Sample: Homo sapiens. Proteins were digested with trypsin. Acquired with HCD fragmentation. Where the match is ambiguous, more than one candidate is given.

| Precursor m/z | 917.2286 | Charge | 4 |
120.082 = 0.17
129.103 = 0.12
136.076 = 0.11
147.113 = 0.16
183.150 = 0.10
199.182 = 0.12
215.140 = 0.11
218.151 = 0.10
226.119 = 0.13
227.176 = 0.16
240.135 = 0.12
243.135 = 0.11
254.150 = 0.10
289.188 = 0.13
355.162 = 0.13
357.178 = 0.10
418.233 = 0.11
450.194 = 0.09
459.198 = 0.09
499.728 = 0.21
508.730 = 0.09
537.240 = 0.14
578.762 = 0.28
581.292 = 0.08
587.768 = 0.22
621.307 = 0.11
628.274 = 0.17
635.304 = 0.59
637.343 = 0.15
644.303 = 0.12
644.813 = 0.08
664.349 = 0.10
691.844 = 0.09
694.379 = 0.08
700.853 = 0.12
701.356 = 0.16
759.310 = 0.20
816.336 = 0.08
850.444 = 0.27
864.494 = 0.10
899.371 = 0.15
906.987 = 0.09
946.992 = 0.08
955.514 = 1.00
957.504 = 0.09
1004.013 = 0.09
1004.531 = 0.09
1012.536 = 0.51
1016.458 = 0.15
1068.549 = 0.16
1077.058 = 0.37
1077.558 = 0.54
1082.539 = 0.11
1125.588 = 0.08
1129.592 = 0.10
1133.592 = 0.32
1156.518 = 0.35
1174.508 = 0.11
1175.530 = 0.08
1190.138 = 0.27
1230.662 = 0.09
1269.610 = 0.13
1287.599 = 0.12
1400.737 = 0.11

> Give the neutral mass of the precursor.
The calculation (m/z − 1.00728) × 4 returns 3664.885 Da.

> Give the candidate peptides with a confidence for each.
PQEC(+57.02)LMGTVGTLLLENPLGQNGLTHQGLLYEAAK [confident]

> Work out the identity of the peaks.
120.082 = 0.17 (n/a)
129.103 = 0.12 (y1-H2O)
136.076 = 0.11 (immonium Y)
147.113 = 0.16 (y1)
183.150 = 0.10 (n/a)
199.182 = 0.12 (int(LL-CO))
215.140 = 0.11 (int(TL))
218.151 = 0.10 (y2)
226.119 = 0.13 (b2)
227.176 = 0.16 (int(LL))
240.135 = 0.12 (n/a)
243.135 = 0.11 (int(LE))
254.150 = 0.10 (n/a)
289.188 = 0.13 (y3)
355.162 = 0.13 (b3)
357.178 = 0.10 (int(LEN))
418.233 = 0.11 (y4)
450.194 = 0.09 (n/a)
459.198 = 0.09 (n/a)
499.728 = 0.21 (n/a)
508.730 = 0.09 (n/a)
537.240 = 0.14 (n/a)
578.762 = 0.28 (n/a)
581.292 = 0.08 (y5)
587.768 = 0.22 (n/a)
621.307 = 0.11 (n/a)
628.274 = 0.17 (b5)
635.304 = 0.59 (n/a)
637.343 = 0.15 (y18^3)
644.303 = 0.12 (n/a)
644.813 = 0.08 (n/a)
664.349 = 0.10 (n/a)
691.844 = 0.09 (n/a)
694.379 = 0.08 (y6)
700.853 = 0.12 (n/a)
701.356 = 0.16 (n/a)
759.310 = 0.20 (b6)
816.336 = 0.08 (b7)
850.444 = 0.27 (y16^2)
864.494 = 0.10 (y8)
899.371 = 0.15 (b8-H2O)
906.987 = 0.09 (y17^2)
946.992 = 0.08 (y18-NH3^2)
955.514 = 1.00 (y18^2)
957.504 = 0.09 (n/a)
1004.013 = 0.09 (y19-NH3^2)
1004.531 = 0.09 (n/a)
1012.536 = 0.51 (y19^2)
1016.458 = 0.15 (b9)
1068.549 = 0.16 (y20-NH3^2)
1077.058 = 0.37 (y20^2)
1077.558 = 0.54 (y20^2 M+1)
1082.539 = 0.11 (n/a)
1125.588 = 0.08 (n/a)
1129.592 = 0.10 (y10)
1133.592 = 0.32 (y21^2)
1156.518 = 0.35 (b11-H2O)
1174.508 = 0.11 (b11)
1175.530 = 0.08 (n/a)
1190.138 = 0.27 (y22^2)
1230.662 = 0.09 (y11)
1269.610 = 0.13 (b12-H2O)
1287.599 = 0.12 (b12)
1400.737 = 0.11 (y13)

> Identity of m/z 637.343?
At m/z 637.343 the ion is y18^3, which denotes the last 18 residues (PLGQNGLTHQGLLYEAAK), charge 3+.